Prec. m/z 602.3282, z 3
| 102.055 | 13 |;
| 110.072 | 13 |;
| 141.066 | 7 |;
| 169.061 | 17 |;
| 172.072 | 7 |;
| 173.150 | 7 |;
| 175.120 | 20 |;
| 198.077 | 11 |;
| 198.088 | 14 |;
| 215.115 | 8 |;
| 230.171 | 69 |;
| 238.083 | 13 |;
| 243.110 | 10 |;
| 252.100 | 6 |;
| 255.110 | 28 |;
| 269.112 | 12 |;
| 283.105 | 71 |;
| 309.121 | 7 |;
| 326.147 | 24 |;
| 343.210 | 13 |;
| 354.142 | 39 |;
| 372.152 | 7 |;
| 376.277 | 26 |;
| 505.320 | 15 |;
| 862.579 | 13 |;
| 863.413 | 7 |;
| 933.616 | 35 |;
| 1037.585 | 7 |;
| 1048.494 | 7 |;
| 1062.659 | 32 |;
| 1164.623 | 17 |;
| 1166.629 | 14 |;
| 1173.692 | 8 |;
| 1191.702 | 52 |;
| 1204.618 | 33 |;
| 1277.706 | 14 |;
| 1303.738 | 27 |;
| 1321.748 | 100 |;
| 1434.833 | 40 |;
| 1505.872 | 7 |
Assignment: EGGGAIEEEAK(tmt)EK(tmt), very high, 99%
Mods: a TMT 6/10/11-plex tag on K11 and a TMT 6/10/11-plex tag on K13 | Chemical formula: C71[13C]8H131N17[15N]2O28 | Mass error: +0.4 ppm | Share of listed intensity explained: 48% | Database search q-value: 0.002 | From protein: SWI/SNF complex subunit SMARCC2 (SMARCC2, Q8TAQ2) | Observed mass: 1803.963 Da
Identified fragments: a1+ at 102.055 | b2-H2O+ at 169.061 | int. GGG at 172.072 | whole tag at 230.171 | int. GGGA at 243.110 | b4-H2O+ at 283.105 | b5-H2O+ at 354.142 | b5+ at 372.152 | y1+ at 376.277 | y2+ at 505.320 | y3+ at 862.579 | y4+ at 933.616 | y5+ at 1062.659 | y6-H2O+ at 1173.692 | y6+ at 1191.702

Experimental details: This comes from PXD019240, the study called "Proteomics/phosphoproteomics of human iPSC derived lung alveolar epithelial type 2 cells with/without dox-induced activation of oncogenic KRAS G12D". The sample derives from Homo sapiens. Recorded for this sample: strain: iPSC line with NKX2-1 GFP and SFTPC tdTomato reporters; material: iPSC-derived alveolar epithelial type 2 cells; genotype: doxycycline-inducible KRAS G12D in AAVS1; extract: whole proteome; tmt mix: doxycycline vs vehicle. The proteins underwent trypsin digestion. These spectra were measured on Q Exactive HF-X. Where isotope peaks gave a fragment's charge, it was converted to its singly charged m/z.